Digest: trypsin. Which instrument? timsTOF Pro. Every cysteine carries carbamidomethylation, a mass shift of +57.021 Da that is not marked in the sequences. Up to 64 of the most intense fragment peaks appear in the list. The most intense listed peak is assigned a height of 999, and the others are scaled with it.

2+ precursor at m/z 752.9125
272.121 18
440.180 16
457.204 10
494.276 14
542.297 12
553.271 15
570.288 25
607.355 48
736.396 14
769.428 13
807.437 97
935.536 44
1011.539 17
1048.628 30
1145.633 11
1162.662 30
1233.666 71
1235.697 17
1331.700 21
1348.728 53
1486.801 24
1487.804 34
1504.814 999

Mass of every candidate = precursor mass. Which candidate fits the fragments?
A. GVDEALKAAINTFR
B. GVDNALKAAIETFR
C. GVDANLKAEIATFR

C
Matching the b and y ions to the spectrum gives 2 for A, 9 for B and 13 for C.

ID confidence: 99%
Peak annotations:
272.121: b3
440.180: b5-NH3
457.204: b5
494.276: y4
542.297: a6
553.271: b6-NH3
570.288: b6
607.355: y5
736.396: y6
769.428: b8
807.437: y7
935.536: y8
1011.539: b10
1048.628: y9
1145.633: y10-NH3
1162.662: y10
1331.700: y12-NH3
1348.728: y12
1504.814: p